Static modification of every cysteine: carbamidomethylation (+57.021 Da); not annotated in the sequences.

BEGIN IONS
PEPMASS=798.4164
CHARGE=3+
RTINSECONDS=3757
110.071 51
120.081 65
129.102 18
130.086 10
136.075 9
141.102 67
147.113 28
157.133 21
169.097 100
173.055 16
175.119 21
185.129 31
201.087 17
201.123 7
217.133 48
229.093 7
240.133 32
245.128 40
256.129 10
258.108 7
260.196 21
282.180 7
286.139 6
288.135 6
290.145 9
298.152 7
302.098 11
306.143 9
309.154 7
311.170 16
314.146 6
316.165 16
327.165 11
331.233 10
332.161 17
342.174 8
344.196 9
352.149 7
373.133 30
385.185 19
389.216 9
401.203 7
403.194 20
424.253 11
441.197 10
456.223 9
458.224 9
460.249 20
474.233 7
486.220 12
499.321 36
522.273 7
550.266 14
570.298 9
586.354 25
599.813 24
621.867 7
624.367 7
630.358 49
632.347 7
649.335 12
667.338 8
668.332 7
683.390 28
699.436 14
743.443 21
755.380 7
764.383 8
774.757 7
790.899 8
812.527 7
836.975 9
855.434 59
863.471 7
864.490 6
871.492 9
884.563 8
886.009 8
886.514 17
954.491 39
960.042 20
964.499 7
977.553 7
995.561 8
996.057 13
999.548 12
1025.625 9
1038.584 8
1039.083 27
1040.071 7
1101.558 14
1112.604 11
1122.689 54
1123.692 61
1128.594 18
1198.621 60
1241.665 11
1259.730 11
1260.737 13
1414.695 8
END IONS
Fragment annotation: 175.12 is y1, 290.15 is y2, 389.22 is y3, 460.25 is y4, 630.36 is y6, 743.44 is y7, 871.49 is y8, 999.55 is y9, 1128.59 is y10, 1241.67 is y11, 173.06 is b2, 302.10 is b3, 373.13 is b4, 486.22 is b5, 458.22 is a5
Ranked matches: {"GDEALPAIGAEQIEQQLGLAVDR": "45%", "GDEALPALGAEQIEQQLGLAVDR": "45%"}
Mass alone cannot separate the I and L versions.
Neutral mass: 2392.227 Da

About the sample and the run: The sample was digested using trypsin. Peptides were fragmented with HCD and the spectra were recorded on Q Exactive.